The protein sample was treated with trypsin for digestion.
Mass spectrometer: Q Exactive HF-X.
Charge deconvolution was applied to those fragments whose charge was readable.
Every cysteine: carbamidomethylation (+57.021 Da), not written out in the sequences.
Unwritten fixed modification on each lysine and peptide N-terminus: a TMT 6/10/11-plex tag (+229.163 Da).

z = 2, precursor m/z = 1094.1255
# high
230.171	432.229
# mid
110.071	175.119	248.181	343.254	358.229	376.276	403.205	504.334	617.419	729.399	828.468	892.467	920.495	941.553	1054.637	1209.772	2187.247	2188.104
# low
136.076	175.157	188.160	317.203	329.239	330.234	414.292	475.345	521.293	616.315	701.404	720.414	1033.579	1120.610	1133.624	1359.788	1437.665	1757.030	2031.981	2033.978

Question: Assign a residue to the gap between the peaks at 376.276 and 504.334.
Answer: Here the gap is 128.058, a match for glutamine (Q) with its residue mass of 128.059.

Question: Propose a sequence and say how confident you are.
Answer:
1) SDPSIVLLLQCDIQK 0.99

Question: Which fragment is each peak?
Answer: 230.171: cleaved tag, 317.203: b1, 376.276: y1, 432.229: b2, 504.334: y2, 616.315: b4, 617.419: y3, 701.404: a5, 729.399: b5, 828.468: b6, 941.553: b7, 1054.637: b8, 1133.624: y7, 1359.788: y9, 2187.247: parent

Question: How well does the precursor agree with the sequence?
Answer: Expected m/z 1094.1266; deviation -1.0 ppm.

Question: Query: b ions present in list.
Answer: b1, b2, b4, b5, b6, b7 and b8.

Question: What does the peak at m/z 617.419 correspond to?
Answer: Peak m/z 617.419 -> y3: the last 3 residues (IQK), charge 1+.

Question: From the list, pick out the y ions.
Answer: y1, y2, y3, y7 and y9.